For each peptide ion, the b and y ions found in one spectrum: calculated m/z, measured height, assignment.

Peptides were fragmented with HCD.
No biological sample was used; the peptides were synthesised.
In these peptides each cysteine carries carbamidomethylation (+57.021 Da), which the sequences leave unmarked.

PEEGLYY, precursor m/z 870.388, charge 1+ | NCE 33
182.08 <4> "y1", 227.10 <100> "b2", 345.14 <29> "y2", 356.15 <84> "b3", 413.17 <91> "b4", 458.23 <2> "y3"
526.25 <53> "b5", 644.29 <10> "y5", 689.31 <14> "b6"

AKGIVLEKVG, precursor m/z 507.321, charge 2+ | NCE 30
175.11 <37> "y2", 200.14 <82> "b2", 257.16 <18> "b3", 303.20 <38> "y3", 370.24 <20> "b4", 432.25 <28> "y4"
469.31 <20> "b5", 469.81 <41> "b9(2+)", 471.80 <45> "y9(2+)", 545.33 <33> "y5", 582.40 <17> "b6", 644.40 <57> "y6"
711.44 <37> "b7", 757.48 <6> "y7", 814.50 <100> "y8", 839.53 <36> "b8"

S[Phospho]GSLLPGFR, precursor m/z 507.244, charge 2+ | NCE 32
175.12 <5> "y1", 225.03 <2> "b2", 238.63 <2> "y4(2+)", 312.06 <15> "b3", 322.19 <1> "y2", 379.21 <3> "y3"
425.14 <3> "b4", 476.26 <100> "y4", 589.35 <28> "y5", 702.43 <19> "y6", 789.46 <2> "y7"

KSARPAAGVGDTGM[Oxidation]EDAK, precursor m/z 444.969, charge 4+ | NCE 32
147.11 <35> "y1", 216.13 <8> "b2", 218.15 <76> "y2", 228.14 <5> "b7(3+)", 305.13 <7> "y5(2+)", 333.18 <19> "y3"
333.64 <6> "y6(2+)", 341.70 <9> "b7(2+)", 370.21 <39> "b8(2+)", 419.75 <41> "b9(2+)", 443.27 <5> "b4", 448.26 <59> "b10(2+)"
462.22 <50> "y4", 505.77 <100> "b11(2+)", 556.30 <6> "b12(2+)", 584.81 <20> "b13(2+)", 609.25 <36> "y5", 666.28 <57> "y6"
682.40 <12> "b7", 739.42 <31> "b8", 767.32 <6> "y7", 838.49 <9> "b9"

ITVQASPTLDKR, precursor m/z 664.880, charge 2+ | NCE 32
175.12 <18> "y1", 215.14 <31> "b2", 303.21 <71> "y2", 314.21 <2> "b3", 365.22 <8> "y6(2+)", 408.73 <4> "y7(2+)"
418.24 <5> "y3", 442.27 <6> "b4", 444.25 <3> "y8(2+)", 508.28 <14> "y9(2+)", 513.30 <4> "b5", 531.32 <1> "y4"
557.81 <23> "y10(2+)", 600.34 <2> "b6", 608.34 <13> "y11(2+)", 632.37 <4> "y5", 729.43 <71> "y6", 798.44 <4> "b8"
816.46 <78> "y7", 887.49 <100> "y8", 1015.55 <55> "y9", 1026.55 <2> "b10", 1114.62 <23> "y10", 1215.67 <5> "y11"

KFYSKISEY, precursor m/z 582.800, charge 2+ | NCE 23
182.08 <13> "y1", 276.17 <24> "b2", 311.12 <4> "y2", 398.16 <11> "y3", 439.23 <9> "b3", 492.26 <39> "b8(2+)"
511.24 <3> "y4", 526.27 <8> "b4", 639.33 <16> "y5", 654.36 <10> "b5", 726.37 <27> "y6", 767.45 <21> "b6"
854.48 <11> "b7", 889.43 <79> "y7", 983.52 <10> "b8", 1036.50 <100> "y8"

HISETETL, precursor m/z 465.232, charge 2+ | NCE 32
132.10 <86> "y1", 233.15 <67> "y2", 251.15 <100> "b2", 338.18 <12> "b3", 467.22 <30> "b4", 568.27 <33> "b5"
679.31 <34> "y6", 697.32 <75> "b6", 798.36 <10> "b7"

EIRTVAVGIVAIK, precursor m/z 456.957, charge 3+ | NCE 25
147.11 <7> "y1", 215.65 <2> "y4(2+)", 243.13 <1> "b2", 260.20 <6> "y2", 272.20 <3> "y5(2+)", 300.18 <2> "b5(2+)"
300.71 <2> "y6(2+)", 331.23 <12> "y3", 335.70 <4> "b6(2+)", 350.24 <11> "y7(2+)", 385.23 <2> "b7(2+)", 413.74 <2> "b8(2+)"
430.30 <33> "y4", 470.28 <3> "b9(2+)", 500.28 <3> "b4", 543.39 <12> "y5", 563.87 <5> "y11(2+)", 599.35 <11> "b5"
600.41 <100> "y6", 670.39 <62> "b6", 699.48 <21> "y7", 769.46 <8> "b7", 770.51 <9> "y8", 826.48 <10> "b8"
939.56 <2> "b9"

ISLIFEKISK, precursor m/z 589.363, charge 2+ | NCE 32
147.11 <9> "y1", 201.12 <44> "b2", 234.14 <13> "y2", 314.21 <22> "b3", 347.23 <11> "y3", 376.22 <6> "y6(2+)"
427.29 <4> "b4", 432.76 <14> "y7(2+)", 475.32 <16> "y4", 489.31 <22> "y8(2+)", 532.82 <36> "y9(2+)", 604.37 <16> "y5"
751.43 <100> "y6", 831.50 <10> "b7", 864.52 <53> "y7", 944.58 <4> "b8", 977.60 <32> "y8", 1031.61 <2> "b9"
1064.64 <38> "y9"

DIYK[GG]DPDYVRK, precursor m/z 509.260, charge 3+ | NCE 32
147.11 <3> "y1", 229.12 <24> "b2", 283.18 <15> "y4(2+)", 303.21 <11> "y2", 340.69 <1> "y5(2+)", 389.22 <73> "y6(2+)"
392.18 <2> "b3", 402.28 <11> "y3", 446.73 <7> "y7(2+)", 565.35 <42> "y4", 567.80 <25> "y8(2+)", 634.32 <2> "b4"
649.33 <75> "y9(2+)", 680.37 <19> "y5", 749.35 <2> "b5", 777.43 <100> "y6", 892.45 <39> "y7", 1134.59 <2> "y8"

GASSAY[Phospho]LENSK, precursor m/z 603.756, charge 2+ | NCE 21
129.07 <8> "b2", 147.11 <2> "y1", 216.10 <14> "b3", 234.14 <5> "y2", 303.13 <5> "b4", 348.19 <7> "y3"
374.17 <11> "b5", 452.69 <6> "y7(2+)", 477.23 <8> "y4", 496.21 <29> "y8(2+)", 539.73 <100> "y9(2+)", 575.24 <4> "y10(2+)"
590.31 <16> "y5", 617.20 <5> "b6", 730.28 <4> "b7", 833.34 <39> "y6", 859.32 <3> "b8", 904.38 <27> "y7"
991.41 <22> "y8", 1078.45 <8> "y9"

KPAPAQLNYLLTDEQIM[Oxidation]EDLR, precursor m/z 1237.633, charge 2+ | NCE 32
175.12 <18> "y1", 226.15 <12> "b2", 288.20 <100> "y2", 297.19 <39> "b3", 394.24 <4> "b4", 403.23 <10> "y3"
532.27 <6> "y4", 593.34 <12> "b6", 679.31 <8> "y5", 706.42 <20> "b7", 792.39 <6> "y6", 820.47 <14> "b8"
920.45 <6> "y7", 983.53 <12> "b9", 1049.49 <22> "y8", 1089.54 <10> "y18(2+)", 1096.61 <14> "b10", 1125.06 <6> "y19(2+)"
1164.52 <10> "y9", 1173.59 <33> "y20(2+)", 1209.70 <12> "b11", 1265.57 <18> "y10", 1310.75 <2> "b12", 1378.65 <18> "y11"
1425.77 <14> "b13", 1491.74 <12> "y12", 1554.82 <4> "b14", 1654.80 <8> "y13", 1682.87 <2> "b15", 1768.84 <12> "y14"
1795.96 <2> "b16", 1881.93 <6> "y15"

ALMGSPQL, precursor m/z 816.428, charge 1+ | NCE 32
185.13 <7> "b2", 260.16 <10> "y2", 316.17 <2> "b3", 357.21 <100> "y3", 373.19 <1> "b4", 444.25 <6> "y4"
460.22 <4> "b5", 632.31 <2> "y6", 685.33 <1> "b7"

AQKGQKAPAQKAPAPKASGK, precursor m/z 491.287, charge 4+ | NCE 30
200.10 <51> "b2", 294.18 <49> "y6(2+)", 321.19 <11> "b6(2+)", 328.20 <4> "b3", 329.70 <5> "y7(2+)", 356.71 <37> "b7(2+)"
378.22 <18> "y8(2+)", 385.22 <18> "b4", 403.24 <5> "b12(3+)", 405.24 <8> "b8(2+)", 413.74 <12> "y9(2+)", 417.58 <37> "y13(3+)"
435.59 <11> "b13(3+)", 440.75 <14> "b9(2+)", 441.26 <16> "y14(3+)", 459.27 <16> "b14(3+)", 477.79 <24> "y10(2+)", 483.96 <9> "y15(3+)"
490.30 <31> "y5", 491.62 <25> "b15(3+)", 541.82 <10> "y11(2+)", 545.65 <21> "y17(3+)", 568.83 <13> "b11(2+)", 577.34 <19> "y12(2+)"
587.35 <48> "y6", 588.35 <100> "y18(3+)", 604.35 <26> "b12(2+)", 625.86 <85> "y13(2+)", 631.03 <7> "y19(3+)", 641.37 <17> "b6"
658.39 <11> "y7", 661.38 <10> "y14(2+)", 688.39 <13> "b14(2+)", 712.41 <16> "b7", 725.43 <7> "y15(2+)", 755.44 <48> "y8"
809.46 <5> "b8", 826.48 <13> "y9", 954.57 <10> "y10"